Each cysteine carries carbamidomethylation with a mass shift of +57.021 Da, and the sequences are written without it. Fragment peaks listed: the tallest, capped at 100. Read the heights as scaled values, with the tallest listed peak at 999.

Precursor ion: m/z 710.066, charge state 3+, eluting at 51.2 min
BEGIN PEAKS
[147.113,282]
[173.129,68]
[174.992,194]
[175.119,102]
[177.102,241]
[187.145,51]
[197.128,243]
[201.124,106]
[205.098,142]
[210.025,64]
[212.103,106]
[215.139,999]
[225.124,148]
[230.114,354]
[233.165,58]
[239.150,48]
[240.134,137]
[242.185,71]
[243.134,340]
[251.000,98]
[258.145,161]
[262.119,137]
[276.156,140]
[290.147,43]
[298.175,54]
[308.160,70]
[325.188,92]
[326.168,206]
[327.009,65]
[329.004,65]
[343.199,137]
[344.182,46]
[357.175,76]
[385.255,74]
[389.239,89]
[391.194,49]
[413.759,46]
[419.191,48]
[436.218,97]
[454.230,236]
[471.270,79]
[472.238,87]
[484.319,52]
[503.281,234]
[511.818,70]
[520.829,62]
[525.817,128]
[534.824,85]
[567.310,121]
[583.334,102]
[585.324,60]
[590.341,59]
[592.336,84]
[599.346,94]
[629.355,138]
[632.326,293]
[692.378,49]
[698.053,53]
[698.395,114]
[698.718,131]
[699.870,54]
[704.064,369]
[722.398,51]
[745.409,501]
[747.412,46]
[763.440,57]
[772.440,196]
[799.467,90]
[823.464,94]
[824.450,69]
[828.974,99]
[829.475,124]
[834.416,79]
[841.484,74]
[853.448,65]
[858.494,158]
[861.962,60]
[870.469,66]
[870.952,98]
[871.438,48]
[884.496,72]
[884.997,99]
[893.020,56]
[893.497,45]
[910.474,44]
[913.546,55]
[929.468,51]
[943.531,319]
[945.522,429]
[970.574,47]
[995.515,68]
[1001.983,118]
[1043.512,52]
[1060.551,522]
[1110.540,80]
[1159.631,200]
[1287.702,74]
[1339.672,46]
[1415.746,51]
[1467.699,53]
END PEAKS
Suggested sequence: ELTQIKQKVDSLLENLEK (confidence 99%)
Modifications: none
Chemical formula: C93H162N24O32
Calculated mass: 2127.1787 Da
Explained intensity: 69%
Annotation:
147.113 → y1
173.129 → int SL-CO
201.124 → int SL
212.103 → int TQ-H2O
215.139 → a2
225.124 → b2-H2O
230.114 → int TQ
242.185 → int IK
243.134 → b2
258.145 → y2-H2O
276.156 → y2
325.188 → int LTQ-H2O
326.168 → b3-H2O
343.199 → int LTQ
344.182 → b3
357.175 → int LEN
385.255 → int KQK
389.239 → y3
454.230 → b4-H2O
472.238 → b4
503.281 → y4
525.817 → b9-H2O++
534.824 → b9++
567.310 → b5-H2O
583.334 → b10-H2O++
585.324 → b5
592.336 → b10++
629.355 → y16+++
632.326 → y5
699.870 → y12-NH3++
704.064 → p-H2O+++
745.409 → y6
763.440 → y13-H2O++
772.440 → y13++
823.464 → b7-H2O
824.450 → b7-NH3
828.974 → y14++
829.475 → y14++ iso1
841.484 → b7
858.494 → y7
861.962 → b15-NH3++
870.469 → b15++
884.496 → y15-NH3++
884.997 → y15-NH3++ iso1
893.020 → y15++
943.531 → y16++
945.522 → y8
1043.512 → y9-NH3
1060.551 → y9
1159.631 → y10
1287.702 → y11

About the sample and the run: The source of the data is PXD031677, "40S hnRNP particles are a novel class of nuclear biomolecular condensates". Species of origin: Homo sapiens. Digestion enzyme: trypsin.